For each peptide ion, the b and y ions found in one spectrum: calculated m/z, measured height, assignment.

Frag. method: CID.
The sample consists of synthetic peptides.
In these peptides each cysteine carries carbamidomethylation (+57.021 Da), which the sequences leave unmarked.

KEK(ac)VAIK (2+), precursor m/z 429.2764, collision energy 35
[147.11,21] [y1] | [215.65,2] [y4^2] | [258.14,10] [b2] | [260.20,54] [y2] | [264.16,3] [b4^2] | [299.68,4] [b5^2] | [300.71,4] [y5^2] | [331.23,100] [y3] |
[356.22,3] [b6^2] | [365.23,5] [y6^2] | [527.32,29] [b4] | [598.36,69] [b5] | [600.41,25] [y5] | [711.44,25] [b6] | [729.45,6] [y6]

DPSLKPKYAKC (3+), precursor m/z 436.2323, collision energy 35
[179.05,14] [y1] | [213.09,14] [b2] | [271.13,7] [y4^2] | [383.73,21] [b7^2] | [447.75,14] [y7^2] | [504.29,43] [y8^2] | [541.24,14] [y4] | [547.80,100] [y9^2] |
[564.82,14] [b10^2] | [596.33,14] [y10^2] | [766.39,7] [y6]

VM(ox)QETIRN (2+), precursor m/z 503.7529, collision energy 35
[247.11,38] [b2] | [289.16,30] [y2] | [375.17,10] [b3] | [380.70,1] [y6^2] | [402.25,13] [y3] | [437.73,78] [b7^2] | [454.22,32] [y7^2] | [605.26,4] [b5] |
[632.34,17] [y5] | [718.34,8] [b6] | [760.39,100] [y6] | [874.45,7] [b7] | [907.43,2] [y7]

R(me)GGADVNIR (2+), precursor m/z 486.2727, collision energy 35
[175.12,10] [y1] | [228.15,3] [b2] | [285.17,1] [b3] | [288.20,3] [y2] | [356.20,2] [b4] | [399.22,4] [b8^2] | [471.23,100] [b5] | [501.31,91] [y4] |
[570.30,9] [b6] | [616.34,1] [y5] | [684.34,21] [b7] | [687.38,1] [y6] | [744.40,3] [y7] | [797.43,12] [b8] | [801.42,16] [y8]

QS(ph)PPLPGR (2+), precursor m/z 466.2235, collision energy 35
[175.12,2] [y1] | [232.14,3] [y2] | [296.06,6] [b2] | [318.70,14] [y6^2] | [329.19,100] [y3] | [442.28,3] [y4] | [539.33,3] [y5] | [603.25,9] [b5] |
[636.38,14] [y6]

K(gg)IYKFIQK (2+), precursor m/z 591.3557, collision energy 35
[275.17,14] [y2] | [356.23,24] [b2] | [388.26,13] [y3] | [397.73,2] [b5^2] | [413.74,2] [y6^2] | [454.27,6] [b6^2] | [470.29,2] [y7^2] | [518.30,10] [b7^2] |
[519.29,31] [b3] | [535.32,31] [y4] | [647.39,11] [b4] | [663.42,30] [y5] | [794.46,20] [b5] | [826.48,100] [y6] | [907.54,78] [b6] | [939.57,8] [y7] |
[1035.60,62] [b7]